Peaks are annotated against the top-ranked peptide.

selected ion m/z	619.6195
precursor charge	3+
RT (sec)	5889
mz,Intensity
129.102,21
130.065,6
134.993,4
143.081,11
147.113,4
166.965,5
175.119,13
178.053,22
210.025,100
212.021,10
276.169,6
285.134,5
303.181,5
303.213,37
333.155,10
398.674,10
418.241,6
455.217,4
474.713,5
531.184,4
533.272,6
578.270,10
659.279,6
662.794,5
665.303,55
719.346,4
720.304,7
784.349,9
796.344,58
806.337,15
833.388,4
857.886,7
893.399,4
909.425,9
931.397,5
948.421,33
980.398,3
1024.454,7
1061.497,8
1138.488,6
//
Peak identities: 175.119 -> y1, 303.213 -> y2, 578.270 -> y4, 665.303 -> y5, 333.155 -> y5++, 796.344 -> y6, 398.674 -> y6++, 909.425 -> y7, 455.217 -> y7++, 1024.454 -> y8, 1138.488 -> y9, 662.794 -> y10++, 784.349 -> y12++, 857.886 -> y13++, 893.399 -> y14++, 143.081 -> b2, 418.241 -> b4, 533.272 -> b5, 719.346 -> b6, 833.388 -> b7, 948.421 -> b8, 474.713 -> b8++, 1061.497 -> b9, 720.304 -> b12++, 931.397 -> b8-NH3, 276.169 -> internal FK, 531.184 -> internal DWND
Interpretation: AAFKDWNDLMSC(cam)DKR (almost certain, 99%)
Chemical formula: C79H121N23O25S2; Monoisotopic mass: 1855.8345 Da; Precursor mass error: +1.1 ppm; Cleavages seen: 14 of 14; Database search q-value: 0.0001; Taxon: Trypanosoma cruzi; Order not shown by the fragments: none

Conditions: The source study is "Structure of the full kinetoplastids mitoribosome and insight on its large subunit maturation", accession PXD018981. Organisms in this study: Leishmania tarentolae and Trypanosoma cruzi cruzi. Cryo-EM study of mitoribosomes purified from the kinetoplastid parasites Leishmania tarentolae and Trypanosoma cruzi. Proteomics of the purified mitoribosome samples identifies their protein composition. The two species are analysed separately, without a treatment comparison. Proteolytic enzyme: trypsin. Instrument: Q Exactive.